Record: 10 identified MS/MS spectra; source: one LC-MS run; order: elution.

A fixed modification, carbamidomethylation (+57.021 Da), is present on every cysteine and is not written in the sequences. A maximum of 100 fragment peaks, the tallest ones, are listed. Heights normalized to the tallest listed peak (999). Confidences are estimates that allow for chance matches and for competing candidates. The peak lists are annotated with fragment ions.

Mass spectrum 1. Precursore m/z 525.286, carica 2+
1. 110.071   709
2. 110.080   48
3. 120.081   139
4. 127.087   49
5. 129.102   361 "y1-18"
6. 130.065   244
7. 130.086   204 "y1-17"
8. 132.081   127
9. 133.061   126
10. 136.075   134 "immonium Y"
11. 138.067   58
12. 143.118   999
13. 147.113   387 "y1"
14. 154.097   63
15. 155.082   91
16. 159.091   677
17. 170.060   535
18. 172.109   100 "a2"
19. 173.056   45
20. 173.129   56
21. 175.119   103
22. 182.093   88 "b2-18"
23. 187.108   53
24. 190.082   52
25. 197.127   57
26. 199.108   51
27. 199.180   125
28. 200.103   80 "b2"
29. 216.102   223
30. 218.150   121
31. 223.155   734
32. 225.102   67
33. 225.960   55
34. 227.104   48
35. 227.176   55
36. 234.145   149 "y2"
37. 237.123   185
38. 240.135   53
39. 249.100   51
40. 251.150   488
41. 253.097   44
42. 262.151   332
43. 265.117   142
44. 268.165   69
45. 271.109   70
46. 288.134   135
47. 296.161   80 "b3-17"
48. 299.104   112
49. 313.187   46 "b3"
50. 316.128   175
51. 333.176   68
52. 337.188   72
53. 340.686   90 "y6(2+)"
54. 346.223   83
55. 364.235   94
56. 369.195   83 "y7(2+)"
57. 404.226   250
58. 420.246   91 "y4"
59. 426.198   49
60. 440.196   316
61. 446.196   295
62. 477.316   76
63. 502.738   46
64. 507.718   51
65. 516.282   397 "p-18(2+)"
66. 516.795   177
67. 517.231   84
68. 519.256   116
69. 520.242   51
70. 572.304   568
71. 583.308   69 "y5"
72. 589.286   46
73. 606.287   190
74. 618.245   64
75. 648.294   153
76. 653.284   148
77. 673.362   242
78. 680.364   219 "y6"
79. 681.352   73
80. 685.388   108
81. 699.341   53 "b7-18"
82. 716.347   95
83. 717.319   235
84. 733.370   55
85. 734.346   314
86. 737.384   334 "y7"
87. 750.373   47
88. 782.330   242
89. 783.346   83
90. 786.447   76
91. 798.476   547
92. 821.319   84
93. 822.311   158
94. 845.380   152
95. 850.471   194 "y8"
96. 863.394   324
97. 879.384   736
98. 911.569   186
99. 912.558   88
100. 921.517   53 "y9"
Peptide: QALGPYSVSK
Estimated probability: 99%
Competing matches: none in contention
Calculated monoisotopic mass: 1048.5553 Da
Measured neutral mass: 1048.557 Da
Peptide ends: one end was not made by the enzyme

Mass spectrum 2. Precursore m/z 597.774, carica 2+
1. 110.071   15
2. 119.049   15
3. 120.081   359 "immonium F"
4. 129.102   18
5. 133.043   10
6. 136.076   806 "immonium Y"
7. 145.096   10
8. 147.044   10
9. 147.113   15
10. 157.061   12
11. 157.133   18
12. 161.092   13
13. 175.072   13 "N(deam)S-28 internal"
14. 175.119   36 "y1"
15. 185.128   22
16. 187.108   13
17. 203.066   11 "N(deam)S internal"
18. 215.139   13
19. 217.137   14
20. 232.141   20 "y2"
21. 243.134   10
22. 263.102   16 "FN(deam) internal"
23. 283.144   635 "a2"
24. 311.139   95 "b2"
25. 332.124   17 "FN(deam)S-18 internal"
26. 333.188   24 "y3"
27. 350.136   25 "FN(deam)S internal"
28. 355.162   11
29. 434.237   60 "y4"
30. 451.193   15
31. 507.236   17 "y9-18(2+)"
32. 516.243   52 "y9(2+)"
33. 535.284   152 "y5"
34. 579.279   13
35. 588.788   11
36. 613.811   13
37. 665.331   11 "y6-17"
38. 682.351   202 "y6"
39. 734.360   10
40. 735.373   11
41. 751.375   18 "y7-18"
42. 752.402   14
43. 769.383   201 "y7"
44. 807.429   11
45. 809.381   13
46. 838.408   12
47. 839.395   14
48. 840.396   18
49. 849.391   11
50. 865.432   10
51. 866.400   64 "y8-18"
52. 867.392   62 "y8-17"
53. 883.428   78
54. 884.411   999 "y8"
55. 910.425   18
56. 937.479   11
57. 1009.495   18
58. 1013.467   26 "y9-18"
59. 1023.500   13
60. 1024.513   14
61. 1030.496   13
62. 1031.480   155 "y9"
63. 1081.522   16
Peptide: YFN(deam)SFTTTGR
Estimated probability: 99%
Competing matches: none in contention
Calculated monoisotopic mass: 1193.5353 Da
Species: Scophthalmus maximus
Measured neutral mass: 1193.533 Da

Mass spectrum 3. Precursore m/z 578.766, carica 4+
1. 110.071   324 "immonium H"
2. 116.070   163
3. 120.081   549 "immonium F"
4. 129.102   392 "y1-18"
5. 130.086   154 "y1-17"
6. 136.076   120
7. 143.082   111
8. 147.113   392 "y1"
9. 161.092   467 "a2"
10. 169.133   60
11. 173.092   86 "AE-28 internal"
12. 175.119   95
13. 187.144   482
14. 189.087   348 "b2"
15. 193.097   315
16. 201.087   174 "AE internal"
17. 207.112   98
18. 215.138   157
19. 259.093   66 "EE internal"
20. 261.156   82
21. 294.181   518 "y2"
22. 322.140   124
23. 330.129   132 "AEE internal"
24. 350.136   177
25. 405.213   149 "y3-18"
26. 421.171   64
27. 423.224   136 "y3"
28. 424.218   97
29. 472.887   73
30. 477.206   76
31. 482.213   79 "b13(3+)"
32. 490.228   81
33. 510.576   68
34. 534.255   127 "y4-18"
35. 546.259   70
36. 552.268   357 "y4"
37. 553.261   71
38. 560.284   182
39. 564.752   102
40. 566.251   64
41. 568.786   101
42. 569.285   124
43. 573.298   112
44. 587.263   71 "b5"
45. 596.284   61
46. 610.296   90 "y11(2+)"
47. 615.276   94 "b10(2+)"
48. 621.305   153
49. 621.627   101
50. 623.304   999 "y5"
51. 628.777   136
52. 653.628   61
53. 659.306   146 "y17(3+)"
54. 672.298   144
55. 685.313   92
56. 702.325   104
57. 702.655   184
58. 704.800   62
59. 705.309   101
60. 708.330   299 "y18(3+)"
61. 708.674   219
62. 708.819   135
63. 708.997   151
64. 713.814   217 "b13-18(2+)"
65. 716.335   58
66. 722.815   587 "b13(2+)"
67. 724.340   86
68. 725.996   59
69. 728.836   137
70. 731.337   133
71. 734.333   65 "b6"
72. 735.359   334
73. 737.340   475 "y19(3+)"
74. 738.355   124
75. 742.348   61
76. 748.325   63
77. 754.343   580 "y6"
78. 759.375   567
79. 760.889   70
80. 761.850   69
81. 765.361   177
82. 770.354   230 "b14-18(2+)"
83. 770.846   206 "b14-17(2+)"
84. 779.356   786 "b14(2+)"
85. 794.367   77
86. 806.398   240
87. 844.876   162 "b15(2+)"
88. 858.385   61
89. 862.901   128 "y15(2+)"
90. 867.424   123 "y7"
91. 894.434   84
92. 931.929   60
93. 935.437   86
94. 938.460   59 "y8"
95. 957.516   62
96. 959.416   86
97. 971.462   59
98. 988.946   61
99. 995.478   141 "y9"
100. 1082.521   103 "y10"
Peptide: TSFNHFDKDHSGALMAEEFK at M+1
Estimated probability: 99%
Competing matches: none in contention
Calculated monoisotopic mass: 2310.0375 Da
Measured neutral mass: 2311.035 Da (M+1 peak)

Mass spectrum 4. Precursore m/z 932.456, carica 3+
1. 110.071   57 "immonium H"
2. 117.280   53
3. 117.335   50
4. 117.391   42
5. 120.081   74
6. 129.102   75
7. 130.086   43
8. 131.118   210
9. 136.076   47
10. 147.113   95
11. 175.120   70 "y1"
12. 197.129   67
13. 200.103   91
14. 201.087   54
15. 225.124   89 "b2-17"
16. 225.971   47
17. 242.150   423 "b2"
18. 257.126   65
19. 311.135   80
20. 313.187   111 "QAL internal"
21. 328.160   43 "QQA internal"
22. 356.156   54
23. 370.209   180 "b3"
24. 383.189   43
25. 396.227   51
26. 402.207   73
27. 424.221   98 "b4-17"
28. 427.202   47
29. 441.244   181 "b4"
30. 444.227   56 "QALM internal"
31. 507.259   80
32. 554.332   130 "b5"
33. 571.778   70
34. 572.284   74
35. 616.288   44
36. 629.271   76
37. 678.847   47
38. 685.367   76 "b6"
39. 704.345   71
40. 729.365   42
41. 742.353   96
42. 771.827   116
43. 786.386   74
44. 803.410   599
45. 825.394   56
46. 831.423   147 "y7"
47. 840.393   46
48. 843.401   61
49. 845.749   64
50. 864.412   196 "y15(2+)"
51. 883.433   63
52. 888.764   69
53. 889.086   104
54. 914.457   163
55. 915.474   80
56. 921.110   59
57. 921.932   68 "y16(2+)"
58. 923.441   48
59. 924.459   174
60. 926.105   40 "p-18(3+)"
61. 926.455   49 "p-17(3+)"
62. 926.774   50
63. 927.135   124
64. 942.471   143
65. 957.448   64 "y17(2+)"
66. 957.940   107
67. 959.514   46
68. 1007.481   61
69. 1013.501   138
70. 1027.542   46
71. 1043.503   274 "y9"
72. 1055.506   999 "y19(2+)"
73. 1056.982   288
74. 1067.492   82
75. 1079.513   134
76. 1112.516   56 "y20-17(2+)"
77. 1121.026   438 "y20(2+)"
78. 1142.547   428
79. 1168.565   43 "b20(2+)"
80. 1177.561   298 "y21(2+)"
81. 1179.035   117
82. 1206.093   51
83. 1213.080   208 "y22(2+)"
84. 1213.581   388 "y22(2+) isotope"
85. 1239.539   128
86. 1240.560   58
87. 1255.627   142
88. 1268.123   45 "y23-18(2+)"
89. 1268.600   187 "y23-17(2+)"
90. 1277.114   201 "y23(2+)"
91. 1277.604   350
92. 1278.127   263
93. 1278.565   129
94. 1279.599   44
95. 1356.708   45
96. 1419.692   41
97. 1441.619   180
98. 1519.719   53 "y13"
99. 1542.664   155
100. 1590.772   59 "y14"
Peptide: LQQALMPVADHATCSKPDWWGGAVR at M+1
Estimated probability: 99%
Competing matches: none in contention
Calculated monoisotopic mass: 2793.3479 Da
Species: Scophthalmus maximus
Measured neutral mass: 2794.346 Da (M+1 peak)

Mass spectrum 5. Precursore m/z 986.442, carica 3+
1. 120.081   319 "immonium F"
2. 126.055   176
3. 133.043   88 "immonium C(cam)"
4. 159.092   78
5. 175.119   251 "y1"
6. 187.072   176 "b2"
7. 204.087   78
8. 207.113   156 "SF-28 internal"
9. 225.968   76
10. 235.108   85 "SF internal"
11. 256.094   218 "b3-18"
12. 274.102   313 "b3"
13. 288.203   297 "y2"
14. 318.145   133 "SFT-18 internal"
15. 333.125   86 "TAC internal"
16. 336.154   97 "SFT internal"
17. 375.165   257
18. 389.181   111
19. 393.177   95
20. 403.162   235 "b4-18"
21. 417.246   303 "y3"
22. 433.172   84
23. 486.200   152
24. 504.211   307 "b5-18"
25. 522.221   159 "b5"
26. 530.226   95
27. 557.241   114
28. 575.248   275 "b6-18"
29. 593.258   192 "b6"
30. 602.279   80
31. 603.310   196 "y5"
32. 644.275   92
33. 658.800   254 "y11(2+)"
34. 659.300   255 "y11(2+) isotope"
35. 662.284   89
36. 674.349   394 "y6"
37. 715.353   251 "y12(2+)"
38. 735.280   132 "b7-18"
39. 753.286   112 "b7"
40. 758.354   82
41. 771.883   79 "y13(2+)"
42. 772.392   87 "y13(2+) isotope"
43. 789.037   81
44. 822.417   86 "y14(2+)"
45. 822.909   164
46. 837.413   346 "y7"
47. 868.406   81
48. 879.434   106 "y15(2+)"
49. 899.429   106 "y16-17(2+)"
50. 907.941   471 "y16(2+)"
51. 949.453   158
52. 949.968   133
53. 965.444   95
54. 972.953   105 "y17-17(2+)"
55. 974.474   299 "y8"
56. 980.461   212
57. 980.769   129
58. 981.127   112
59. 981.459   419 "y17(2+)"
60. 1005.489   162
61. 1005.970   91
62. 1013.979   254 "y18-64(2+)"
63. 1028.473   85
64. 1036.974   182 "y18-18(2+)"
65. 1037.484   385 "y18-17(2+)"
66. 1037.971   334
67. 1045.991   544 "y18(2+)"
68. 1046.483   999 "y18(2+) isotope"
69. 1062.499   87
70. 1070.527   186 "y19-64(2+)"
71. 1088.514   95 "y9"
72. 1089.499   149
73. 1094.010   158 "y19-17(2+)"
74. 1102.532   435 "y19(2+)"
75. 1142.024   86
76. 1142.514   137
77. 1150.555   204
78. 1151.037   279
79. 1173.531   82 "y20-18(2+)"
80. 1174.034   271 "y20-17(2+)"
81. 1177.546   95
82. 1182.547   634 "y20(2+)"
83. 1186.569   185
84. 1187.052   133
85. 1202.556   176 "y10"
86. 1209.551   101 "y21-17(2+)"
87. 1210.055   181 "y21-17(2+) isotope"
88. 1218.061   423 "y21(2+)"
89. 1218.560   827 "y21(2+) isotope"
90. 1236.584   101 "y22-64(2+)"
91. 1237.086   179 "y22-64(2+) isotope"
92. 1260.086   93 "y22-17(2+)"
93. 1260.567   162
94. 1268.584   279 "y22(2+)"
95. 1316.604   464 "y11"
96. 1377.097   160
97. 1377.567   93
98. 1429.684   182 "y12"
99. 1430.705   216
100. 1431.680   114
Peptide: ADSFTACIEM(ox)GNTLINNNHYAADEIR at M+1
Estimated probability: 99%
Competing matches: none in contention
Calculated monoisotopic mass: 2955.3127 Da
Measured neutral mass: 2956.304 Da (M+1 peak)

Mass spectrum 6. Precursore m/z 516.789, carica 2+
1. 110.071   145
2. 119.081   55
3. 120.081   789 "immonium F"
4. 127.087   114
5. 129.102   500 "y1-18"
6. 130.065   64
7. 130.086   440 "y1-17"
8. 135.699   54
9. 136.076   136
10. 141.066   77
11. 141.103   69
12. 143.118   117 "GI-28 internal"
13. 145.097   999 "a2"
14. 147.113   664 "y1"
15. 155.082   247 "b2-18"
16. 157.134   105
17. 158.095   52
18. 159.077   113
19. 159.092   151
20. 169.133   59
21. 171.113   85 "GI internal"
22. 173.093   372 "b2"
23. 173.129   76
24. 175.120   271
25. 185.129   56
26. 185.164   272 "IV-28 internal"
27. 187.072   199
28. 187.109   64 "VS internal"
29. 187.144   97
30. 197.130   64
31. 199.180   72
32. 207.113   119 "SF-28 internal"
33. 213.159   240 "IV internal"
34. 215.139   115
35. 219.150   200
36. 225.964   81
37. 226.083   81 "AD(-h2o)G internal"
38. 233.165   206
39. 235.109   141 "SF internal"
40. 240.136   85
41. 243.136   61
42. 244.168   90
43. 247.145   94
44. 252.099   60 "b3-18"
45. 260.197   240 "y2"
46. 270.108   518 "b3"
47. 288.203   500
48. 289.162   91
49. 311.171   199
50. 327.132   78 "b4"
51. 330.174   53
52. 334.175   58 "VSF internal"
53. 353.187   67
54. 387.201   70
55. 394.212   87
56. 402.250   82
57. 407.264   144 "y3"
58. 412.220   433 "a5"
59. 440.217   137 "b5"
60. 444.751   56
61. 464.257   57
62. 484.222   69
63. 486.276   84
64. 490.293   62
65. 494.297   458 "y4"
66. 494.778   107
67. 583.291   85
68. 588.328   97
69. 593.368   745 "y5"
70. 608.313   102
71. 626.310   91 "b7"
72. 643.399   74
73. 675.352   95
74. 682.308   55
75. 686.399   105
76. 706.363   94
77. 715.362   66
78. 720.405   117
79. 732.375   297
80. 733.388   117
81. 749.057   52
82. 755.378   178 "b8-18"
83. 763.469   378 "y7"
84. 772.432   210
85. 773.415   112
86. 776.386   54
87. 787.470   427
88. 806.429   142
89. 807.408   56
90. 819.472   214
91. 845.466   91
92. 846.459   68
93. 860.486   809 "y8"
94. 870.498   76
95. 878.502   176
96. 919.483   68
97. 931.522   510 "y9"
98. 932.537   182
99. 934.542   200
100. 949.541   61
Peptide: TAD(-h2o)GIVSFLK
Estimated probability: 85%
Competing matches: T(-h2o)ADGIVSFLK (prob. 5%)
Calculated monoisotopic mass: 1031.5651 Da
Measured neutral mass: 1031.563 Da

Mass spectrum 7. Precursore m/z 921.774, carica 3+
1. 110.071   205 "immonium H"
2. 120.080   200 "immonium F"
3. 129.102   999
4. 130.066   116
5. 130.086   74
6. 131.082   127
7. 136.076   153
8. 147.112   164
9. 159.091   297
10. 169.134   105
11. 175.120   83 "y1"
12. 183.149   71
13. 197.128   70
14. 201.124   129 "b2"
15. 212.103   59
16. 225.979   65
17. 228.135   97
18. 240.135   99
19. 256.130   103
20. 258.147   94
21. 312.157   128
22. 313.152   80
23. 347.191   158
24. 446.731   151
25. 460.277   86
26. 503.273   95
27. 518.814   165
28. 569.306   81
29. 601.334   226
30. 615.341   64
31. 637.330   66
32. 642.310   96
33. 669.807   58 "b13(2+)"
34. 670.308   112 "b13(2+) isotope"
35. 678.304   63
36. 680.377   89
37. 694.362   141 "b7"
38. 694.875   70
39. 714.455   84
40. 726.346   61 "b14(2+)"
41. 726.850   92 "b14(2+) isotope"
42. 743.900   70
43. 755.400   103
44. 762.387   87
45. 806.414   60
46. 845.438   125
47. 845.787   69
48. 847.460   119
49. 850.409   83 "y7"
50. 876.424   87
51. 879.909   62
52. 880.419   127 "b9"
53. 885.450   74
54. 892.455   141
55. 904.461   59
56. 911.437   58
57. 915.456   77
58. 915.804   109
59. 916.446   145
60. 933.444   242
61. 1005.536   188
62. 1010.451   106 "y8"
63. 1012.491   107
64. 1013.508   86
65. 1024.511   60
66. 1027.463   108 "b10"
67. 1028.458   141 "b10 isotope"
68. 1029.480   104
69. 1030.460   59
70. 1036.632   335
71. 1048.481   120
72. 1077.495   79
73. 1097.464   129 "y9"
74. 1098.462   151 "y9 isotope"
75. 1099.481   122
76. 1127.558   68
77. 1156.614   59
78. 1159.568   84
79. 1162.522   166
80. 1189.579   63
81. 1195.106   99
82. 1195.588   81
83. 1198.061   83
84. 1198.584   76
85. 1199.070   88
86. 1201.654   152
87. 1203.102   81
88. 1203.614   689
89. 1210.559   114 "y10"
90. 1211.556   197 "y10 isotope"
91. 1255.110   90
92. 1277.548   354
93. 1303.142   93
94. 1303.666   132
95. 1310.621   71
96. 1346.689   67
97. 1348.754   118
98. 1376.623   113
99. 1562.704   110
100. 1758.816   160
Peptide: ISHGGLEEGM(ox)PVDLVLSCVDNFEAR at M+3
Estimated probability: 90%
Competing matches: none in contention
Calculated monoisotopic mass: 2759.2895 Da
Measured neutral mass: 2762.300 Da (M+3 peak)

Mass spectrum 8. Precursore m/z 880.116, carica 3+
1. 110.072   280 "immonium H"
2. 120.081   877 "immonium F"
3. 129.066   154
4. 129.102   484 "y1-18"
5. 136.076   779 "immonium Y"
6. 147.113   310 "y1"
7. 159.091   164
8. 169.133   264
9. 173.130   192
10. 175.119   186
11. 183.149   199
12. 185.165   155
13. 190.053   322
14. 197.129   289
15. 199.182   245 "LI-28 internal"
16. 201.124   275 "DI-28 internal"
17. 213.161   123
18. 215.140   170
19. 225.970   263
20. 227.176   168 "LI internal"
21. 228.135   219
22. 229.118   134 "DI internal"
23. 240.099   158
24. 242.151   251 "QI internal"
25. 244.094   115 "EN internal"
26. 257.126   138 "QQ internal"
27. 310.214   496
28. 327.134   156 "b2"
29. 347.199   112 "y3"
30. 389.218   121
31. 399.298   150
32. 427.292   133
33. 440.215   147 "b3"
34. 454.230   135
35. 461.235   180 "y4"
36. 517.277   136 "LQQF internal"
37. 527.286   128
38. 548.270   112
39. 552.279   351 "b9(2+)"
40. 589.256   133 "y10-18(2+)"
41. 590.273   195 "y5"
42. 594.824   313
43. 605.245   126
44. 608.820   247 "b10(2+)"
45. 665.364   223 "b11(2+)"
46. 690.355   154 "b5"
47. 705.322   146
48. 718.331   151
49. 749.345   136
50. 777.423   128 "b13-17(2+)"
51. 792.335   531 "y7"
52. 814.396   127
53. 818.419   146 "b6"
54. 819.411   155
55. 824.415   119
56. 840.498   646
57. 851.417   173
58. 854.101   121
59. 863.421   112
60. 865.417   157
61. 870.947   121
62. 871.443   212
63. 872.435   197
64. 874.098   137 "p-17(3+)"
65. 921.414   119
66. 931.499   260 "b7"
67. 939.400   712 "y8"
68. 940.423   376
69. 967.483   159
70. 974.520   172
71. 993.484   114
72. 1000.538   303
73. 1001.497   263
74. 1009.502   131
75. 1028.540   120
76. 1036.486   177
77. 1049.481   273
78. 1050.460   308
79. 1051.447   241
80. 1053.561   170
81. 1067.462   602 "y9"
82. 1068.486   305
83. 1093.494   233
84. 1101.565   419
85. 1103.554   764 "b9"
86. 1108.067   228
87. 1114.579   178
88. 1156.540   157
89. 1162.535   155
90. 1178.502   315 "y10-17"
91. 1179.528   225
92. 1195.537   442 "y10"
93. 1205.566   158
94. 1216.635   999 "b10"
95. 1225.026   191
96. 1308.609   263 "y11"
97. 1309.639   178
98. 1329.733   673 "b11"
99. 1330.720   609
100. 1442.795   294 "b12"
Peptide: YYLIHQIGDILLQQFSDENAEK at M+1
Estimated probability: 99%
Competing matches: none in contention
Calculated monoisotopic mass: 2636.3122 Da
Measured neutral mass: 2637.326 Da (M+1 peak)

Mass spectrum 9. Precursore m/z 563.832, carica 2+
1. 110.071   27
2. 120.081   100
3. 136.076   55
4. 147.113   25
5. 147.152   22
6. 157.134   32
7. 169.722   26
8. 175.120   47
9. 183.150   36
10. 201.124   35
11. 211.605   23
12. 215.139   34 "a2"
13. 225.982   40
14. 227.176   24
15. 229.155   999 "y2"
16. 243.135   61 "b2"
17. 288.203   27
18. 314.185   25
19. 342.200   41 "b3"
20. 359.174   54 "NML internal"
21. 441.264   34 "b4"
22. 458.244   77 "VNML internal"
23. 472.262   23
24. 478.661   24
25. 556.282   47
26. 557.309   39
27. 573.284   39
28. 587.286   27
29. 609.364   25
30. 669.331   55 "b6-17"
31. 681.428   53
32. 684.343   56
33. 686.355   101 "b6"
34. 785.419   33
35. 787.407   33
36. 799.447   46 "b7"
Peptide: IEVVNMLVPL
Estimated probability: 99%
Competing matches: none in contention
Calculated monoisotopic mass: 1125.6468 Da
Measured neutral mass: 1125.649 Da
Peptide ends: one end was not made by the enzyme

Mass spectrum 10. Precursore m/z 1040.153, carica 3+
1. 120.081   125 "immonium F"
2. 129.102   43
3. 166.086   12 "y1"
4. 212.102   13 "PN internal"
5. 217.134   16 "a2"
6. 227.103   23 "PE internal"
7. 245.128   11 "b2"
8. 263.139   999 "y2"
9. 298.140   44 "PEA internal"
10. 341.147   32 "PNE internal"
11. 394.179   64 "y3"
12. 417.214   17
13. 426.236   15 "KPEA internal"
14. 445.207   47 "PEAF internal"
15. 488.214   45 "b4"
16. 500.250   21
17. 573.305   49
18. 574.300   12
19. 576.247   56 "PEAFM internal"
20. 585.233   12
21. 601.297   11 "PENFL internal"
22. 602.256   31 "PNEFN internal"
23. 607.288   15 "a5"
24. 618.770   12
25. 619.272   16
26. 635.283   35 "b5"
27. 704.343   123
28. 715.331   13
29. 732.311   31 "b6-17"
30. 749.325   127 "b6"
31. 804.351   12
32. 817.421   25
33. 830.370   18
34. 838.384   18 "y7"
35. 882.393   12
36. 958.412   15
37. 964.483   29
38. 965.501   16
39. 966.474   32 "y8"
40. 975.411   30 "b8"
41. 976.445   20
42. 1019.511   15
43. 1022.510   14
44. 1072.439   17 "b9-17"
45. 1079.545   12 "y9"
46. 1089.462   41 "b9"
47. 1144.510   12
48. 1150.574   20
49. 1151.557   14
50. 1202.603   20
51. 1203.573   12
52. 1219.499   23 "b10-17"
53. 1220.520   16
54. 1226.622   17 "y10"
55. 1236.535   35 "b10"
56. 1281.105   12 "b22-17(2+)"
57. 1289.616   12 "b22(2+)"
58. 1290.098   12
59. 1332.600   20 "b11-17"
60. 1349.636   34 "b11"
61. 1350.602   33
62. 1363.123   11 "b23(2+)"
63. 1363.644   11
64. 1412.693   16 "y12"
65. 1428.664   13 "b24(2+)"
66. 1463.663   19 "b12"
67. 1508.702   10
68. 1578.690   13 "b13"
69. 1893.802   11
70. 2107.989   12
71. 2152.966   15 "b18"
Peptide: FPNEFNPENFLNDQGEFLKPEAFMPF
Estimated probability: 98%
Competing matches: none in contention
Calculated monoisotopic mass: 3117.4219 Da
Measured neutral mass: 3117.437 Da
Peptide ends: one end was not made by the enzyme

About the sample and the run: The sample derives from Scophthalmus maximus. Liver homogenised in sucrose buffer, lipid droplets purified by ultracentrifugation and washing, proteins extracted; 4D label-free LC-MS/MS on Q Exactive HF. The sample: material: liver lipid droplets; time: 48 hours post-injection; treatment: PBS injection (control). Cleavage enzyme: trypsin. Mass spectrometer: Q Exactive HF. Fragmentation method: HCD.